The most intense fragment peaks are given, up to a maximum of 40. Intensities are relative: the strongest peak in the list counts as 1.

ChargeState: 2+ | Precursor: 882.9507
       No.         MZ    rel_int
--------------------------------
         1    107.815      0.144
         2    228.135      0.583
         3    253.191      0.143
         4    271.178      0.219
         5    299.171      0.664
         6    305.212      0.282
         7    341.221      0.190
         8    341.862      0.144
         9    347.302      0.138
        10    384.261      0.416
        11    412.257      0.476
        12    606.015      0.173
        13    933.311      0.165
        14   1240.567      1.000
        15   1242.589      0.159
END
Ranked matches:
1. GGLIALPTDSSYALAC[Carbamidomethyl]R (confidence 90%)
Modified residues: carbamidomethylation on C16
Chemical formula: C76H125N21O25S
Calculated monoisotopic mass: 1763.8876 Da
Mass error: -0.4 ppm
Intensity explained: 54%
Protein: Putative translation factor (SUA5) (H16_A1201, Q0KCC9)
Taxon: Cupriavidus necator
Observed mass: 1763.887 Da
Stretches of unproven order: G1-L3, P7-R17
Peak annotations:
- b3, 228.135
- b4, 341.221
- a5, 384.261
- b5, 412.257
- y11, 1240.567

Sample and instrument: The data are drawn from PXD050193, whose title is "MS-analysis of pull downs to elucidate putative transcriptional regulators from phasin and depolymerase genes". Sample species: Cupriavidus necator H16. The sample: strain: Re2058/pCB113 (derived from H16); material: promoter pull-down eluate from crude protein extract; medium: mineral salts medium with canola oil and urea; treatment: promoter DNA pull-down. Enzymatic digestion was performed using trypsin. Acquisition was done on Q Exactive HF. The peak lists were processed by MaxQuant, which moves fragments of known charge to their 1+ m/z.